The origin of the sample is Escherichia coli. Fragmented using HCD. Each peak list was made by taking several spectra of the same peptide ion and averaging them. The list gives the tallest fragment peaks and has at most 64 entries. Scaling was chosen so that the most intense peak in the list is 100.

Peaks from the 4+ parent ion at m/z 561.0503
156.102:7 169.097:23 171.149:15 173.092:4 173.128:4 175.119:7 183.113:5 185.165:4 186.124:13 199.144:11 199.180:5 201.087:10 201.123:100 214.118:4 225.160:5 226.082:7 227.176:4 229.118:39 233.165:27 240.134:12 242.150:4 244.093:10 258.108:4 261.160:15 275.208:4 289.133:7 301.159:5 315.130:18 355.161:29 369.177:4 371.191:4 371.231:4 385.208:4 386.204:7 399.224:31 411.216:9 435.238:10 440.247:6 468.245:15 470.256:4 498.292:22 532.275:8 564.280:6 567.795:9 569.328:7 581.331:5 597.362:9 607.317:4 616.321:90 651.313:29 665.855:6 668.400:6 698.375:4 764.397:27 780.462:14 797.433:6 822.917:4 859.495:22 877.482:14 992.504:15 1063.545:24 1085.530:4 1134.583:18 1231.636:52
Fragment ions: internal PA = 169.097, internal VV-28 = 171.149, internal AE-28 = 173.092, internal NV-28 = 186.124, internal VV = 199.144, internal IL-28 = 199.180, internal AE = 201.087, a2 = 201.123, internal NV = 214.118, internal EN-18 = 226.082, internal IL = 227.176, b2 = 229.118, internal PAA = 240.134, internal EN = 244.093, internal AAD = 258.108, y2 = 275.208, internal C(cam)K = 289.133, internal AEN = 315.130, internal PAAD = 355.161, internal AADI = 371.191, a4 = 371.231, b4 = 399.224, y11^3 = 411.216, y3 = 435.238, internal PAADI = 468.245, b5 = 498.292, y9^2 = 532.275, y4 = 564.280, y10^2 = 567.795, internal PAADIL = 581.331, b6 = 597.362, y11-18^2 = 607.317, y11^2 = 616.321, y5 = 651.313, y12^2 = 665.855, b7 = 668.400, y6 = 764.397, b8 = 797.433, y15^2 = 822.917, y7 = 877.482, y8 = 992.504, y9 = 1063.545, y10 = 1134.583, y11 = 1231.636
Possible identities:
1) DIAVVVAENVPAADILSEC(cam)KK - 99%
Modifications: carbamidomethylation on C19 | Formula: C97H165N25O33S | Monoisotopic mass: 2240.1722 Da | From protein: Phenylalanine--tRNA ligase beta subunit (pheT, P07395) | Species: Escherichia coli